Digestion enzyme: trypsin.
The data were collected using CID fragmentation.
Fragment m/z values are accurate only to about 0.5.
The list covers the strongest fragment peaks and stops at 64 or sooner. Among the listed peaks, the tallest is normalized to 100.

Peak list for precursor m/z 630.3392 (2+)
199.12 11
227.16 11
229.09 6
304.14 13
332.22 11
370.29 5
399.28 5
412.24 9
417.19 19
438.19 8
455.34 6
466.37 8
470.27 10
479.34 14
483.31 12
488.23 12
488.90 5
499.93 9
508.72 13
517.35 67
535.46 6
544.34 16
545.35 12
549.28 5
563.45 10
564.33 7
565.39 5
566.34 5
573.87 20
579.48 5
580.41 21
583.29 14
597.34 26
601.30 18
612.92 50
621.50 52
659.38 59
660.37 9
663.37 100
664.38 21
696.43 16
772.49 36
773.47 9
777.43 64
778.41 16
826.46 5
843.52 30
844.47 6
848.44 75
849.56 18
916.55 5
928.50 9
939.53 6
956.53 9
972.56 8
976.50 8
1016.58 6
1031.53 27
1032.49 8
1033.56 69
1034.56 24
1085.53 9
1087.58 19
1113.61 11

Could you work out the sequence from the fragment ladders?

Precursor at m/z 630.3392 and 2+, hence neutral mass 1258.664 Da.

y fragments, read from the C-terminus, starting with one water and one proton (19.018):
y ion 332.22: +313.20 = an unassigned stretch
y ion 479.34: +147.12 = F
y ion 566.34: +87.00 = S
y ion 663.37: +97.03 = P
y ion 777.43: +114.06 = N
y ion 848.44: +71.01 = A
y ion 976.50: +128.06 = K/Q
y ion 1033.56: +57.06 = G
From the last y ion up to MH+: 226.11 = a mass that would fit E + P, or L/I + L/I

We read the b series from the N-terminus, starting from a proton (1.007):
b2 227.16: +226.15 = a mass that would fit E + P, or L/I + L/I
b4 412.24: +185.08 = a mass that would fit A + N, or G + K/Q
b5 483.31: +71.07 = A
b6 597.34: +114.03 = N
b ion 928.50: +331.16 = an unassigned stretch
b ion 1113.61: +185.11 = a mass that would fit A + N, or G + K/Q
MH+ - H2O - last b ion: 128.05 = K/Q

These steps get as far as <gap 226.15>G(K/Q)ANPSF<gap 185.11>(K/Q), leaving the gaps open.

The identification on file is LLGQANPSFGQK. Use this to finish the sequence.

LL accounts for the 226.15 gap (calc. 226.168).
GQ accounts for the 185.11 gap (calc. 185.080).
Total: 1258.667 Da calculated, 1258.664 Da from the precursor.

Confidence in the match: firm
Annotation: a2 = 199.12, b2 = 227.16, y3 = 332.22, b4 = 412.24, a5 = 455.34, b5-NH3 = 466.37, y4 = 479.34, b5 = 483.31, y9++ = 488.90, y10++ = 517.35, y5-NH3 = 549.28, y5 = 566.34, y11++ = 573.87, b6-H2O = 579.48, b6-NH3 = 580.41, b6 = 597.34, p-H2O++ = 621.50, y6 = 663.37, y6 iso1 = 664.38, y7 = 777.43, y7 iso1 = 778.41, y8 = 848.44, y8 iso1 = 849.56, b9 = 928.50, y9 = 976.50, y10-NH3 = 1016.58, y10 = 1033.56, y10 iso1 = 1034.56, b11 = 1113.61